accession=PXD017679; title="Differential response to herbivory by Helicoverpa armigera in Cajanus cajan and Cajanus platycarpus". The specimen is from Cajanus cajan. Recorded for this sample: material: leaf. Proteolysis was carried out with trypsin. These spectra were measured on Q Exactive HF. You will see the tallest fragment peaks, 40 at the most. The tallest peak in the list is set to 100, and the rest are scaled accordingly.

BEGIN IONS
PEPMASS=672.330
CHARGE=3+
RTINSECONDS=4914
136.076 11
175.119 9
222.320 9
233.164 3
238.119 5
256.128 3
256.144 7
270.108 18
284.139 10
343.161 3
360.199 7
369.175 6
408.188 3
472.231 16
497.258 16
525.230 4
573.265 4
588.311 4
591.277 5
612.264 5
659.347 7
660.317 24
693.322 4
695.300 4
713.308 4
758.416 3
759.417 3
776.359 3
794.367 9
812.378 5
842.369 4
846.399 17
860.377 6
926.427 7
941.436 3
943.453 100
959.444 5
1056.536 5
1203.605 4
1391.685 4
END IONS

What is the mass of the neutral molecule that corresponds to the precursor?
The calculation (m/z − 1.00728) × 3 returns 2013.968 Da.

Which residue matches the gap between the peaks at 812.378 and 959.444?
That is a gap of 147.066, so it matches phenylalanine (F) (residue mass 147.068).

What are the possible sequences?
VPGDPSASTFIPWYHANR (secure, 99%)

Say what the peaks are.
y(7) 943.453, y(5) 660.317, int(PGD) 270.108, y(6) 846.399, y(4) 497.258, y(7)++ 472.231, imm. Y 136.076, int(PW) 284.139, y(1) 175.119, b(9)-H2O 794.367, int(PW-CO) 256.144, y(3) 360.199, y(7)-NH3 926.427, b(4) 369.175, y(8) 1056.536, int(PSA-H2O) 238.119, b(9) 812.378, b(10) 959.444, int(PSASTF) 591.277, int(PGDPSA) 525.230, y(9) 1203.605, b(8)-H2O 693.322, y(11) 1391.685, int(PSA) 256.128, int(PSAS) 343.161, b(10)-H2O 941.436

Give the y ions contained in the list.
y1, y3, y4, y5, y6, y7, y8, y9 and y11.

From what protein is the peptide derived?
DNA repair RAD52-like protein 2, chloroplastic (KK1_008282, A0A151U8C0), residues 106 to 123.